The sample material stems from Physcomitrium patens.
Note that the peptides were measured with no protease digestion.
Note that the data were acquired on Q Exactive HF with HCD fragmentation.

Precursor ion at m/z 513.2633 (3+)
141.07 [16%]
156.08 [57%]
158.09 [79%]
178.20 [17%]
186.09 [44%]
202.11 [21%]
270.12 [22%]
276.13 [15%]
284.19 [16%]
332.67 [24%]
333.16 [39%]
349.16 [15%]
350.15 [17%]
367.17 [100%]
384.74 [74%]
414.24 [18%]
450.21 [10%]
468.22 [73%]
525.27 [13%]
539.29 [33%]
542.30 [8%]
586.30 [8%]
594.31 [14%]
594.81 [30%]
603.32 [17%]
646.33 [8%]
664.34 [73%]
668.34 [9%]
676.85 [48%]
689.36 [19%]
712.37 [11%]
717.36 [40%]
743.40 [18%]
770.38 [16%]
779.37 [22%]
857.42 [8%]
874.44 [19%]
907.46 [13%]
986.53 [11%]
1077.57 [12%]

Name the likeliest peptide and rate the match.
NAFQGLKDPVTPNH 0.99

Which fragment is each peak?
y1 156.08, a2 158.09, b2 186.09, y2 270.12, internal FQ 276.13, y6++ 332.67, b3 333.16, y3-H2O 349.16, y3-NH3 350.15, y3 367.17, internal GLKD 414.24, y4-H2O 450.21, y4 468.22, y10++ 539.29, y11-H2O++ 594.31, y11-NH3++ 594.81, y11++ 603.32, y6-H2O 646.33, y6 664.34, y12-NH3++ 668.34, y12++ 676.85, y13++ 712.37, y7 779.37, b8-NH3 857.42, b8 874.44, y8 907.46, y10 1077.57